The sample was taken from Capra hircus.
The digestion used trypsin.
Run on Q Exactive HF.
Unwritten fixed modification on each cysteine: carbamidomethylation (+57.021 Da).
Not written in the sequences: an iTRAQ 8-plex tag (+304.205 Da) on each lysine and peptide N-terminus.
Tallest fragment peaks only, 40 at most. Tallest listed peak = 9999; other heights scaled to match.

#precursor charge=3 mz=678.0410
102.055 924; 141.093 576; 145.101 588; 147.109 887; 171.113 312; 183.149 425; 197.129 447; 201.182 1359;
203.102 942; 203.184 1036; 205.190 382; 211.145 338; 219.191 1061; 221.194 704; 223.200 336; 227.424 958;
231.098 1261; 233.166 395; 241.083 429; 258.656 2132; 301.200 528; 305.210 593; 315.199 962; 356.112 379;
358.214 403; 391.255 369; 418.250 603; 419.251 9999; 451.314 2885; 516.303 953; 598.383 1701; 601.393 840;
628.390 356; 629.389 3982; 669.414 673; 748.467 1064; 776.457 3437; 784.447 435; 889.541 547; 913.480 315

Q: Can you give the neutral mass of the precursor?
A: From (m/z − 1.00728) × 3 we get 2031.101 Da.

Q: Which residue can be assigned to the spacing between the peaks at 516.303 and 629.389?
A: The spacing of 113.086 matches leucine or isoleucine (L/I), whose residue mass is 113.084.

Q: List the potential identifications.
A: NPLFITEEDAFK, very high

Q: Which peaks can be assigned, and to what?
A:
imm E: 102.055
int. PL-CO: 183.149
int. TE-CO: 203.102
int. PL: 211.145
int. TE: 231.098
cleaved tag: 305.210
a1: 391.255
b1: 419.251
y1: 451.314
b2: 516.303
y2: 598.383
a3: 601.393
b3: 629.389
y3: 669.414
b4: 776.457
y4: 784.447
b5: 889.541
y5: 913.480

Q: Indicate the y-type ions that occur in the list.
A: y1, y2, y3, y4 and y5.

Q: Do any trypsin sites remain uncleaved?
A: Missed sites: 0.